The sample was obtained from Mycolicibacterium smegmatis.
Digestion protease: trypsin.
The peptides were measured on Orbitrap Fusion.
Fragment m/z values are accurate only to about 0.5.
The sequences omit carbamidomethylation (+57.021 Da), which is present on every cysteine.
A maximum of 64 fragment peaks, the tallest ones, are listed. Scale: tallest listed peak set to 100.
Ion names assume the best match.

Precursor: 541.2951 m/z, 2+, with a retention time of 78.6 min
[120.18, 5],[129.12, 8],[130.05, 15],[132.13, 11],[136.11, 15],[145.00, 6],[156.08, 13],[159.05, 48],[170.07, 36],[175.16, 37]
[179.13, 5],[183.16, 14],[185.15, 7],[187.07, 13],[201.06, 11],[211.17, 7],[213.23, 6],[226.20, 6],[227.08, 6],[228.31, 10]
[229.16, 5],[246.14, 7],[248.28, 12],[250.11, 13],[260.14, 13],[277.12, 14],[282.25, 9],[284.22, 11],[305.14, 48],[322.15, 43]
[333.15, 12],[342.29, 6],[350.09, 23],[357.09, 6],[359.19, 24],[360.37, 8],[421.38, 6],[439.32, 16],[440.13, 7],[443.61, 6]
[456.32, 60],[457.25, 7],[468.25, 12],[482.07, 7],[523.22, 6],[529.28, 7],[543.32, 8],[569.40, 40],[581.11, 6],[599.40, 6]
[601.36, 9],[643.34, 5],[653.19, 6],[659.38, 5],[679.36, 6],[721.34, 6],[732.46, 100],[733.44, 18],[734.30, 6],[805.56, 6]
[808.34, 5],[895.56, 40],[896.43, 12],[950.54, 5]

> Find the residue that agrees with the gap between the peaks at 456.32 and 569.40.
Difference 113.08, in line with leucine or isoleucine (L/I) (residue mass 113.08).

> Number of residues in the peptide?
8 residues long.

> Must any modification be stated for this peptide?
No, there is none to report.

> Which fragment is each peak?
175.16 (y1 +R), 246.14 (y2 +A), 359.19 (y3 +I), 456.32 (y4 +P), 569.40 (y5 +L), 732.46 (y6 +Y), 895.56 (y7 +Y), 350.09 (b2 +WY), 342.29 (y3-NH3), 439.32 (y4-NH3), 333.15 (b2-NH3), 322.15 (a2), 136.11 (Y immonium), 360.37 (y3 isotope), 457.25 (y4 isotope), 733.44 (y6 isotope), 896.43 (y7 isotope)

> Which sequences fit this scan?
1) WYYLPIAR (confidence 99%)

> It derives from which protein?
GntR-family transcriptional regulator (MSMEI_0163, I7G2L2), residues 237 to 244; it is shared, with other genes numbering 1.

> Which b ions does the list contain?
b2.

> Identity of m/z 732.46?
You are looking at y6 at m/z 732.46, which corresponds to the last 6 residues (YLPIAR), charge 1+.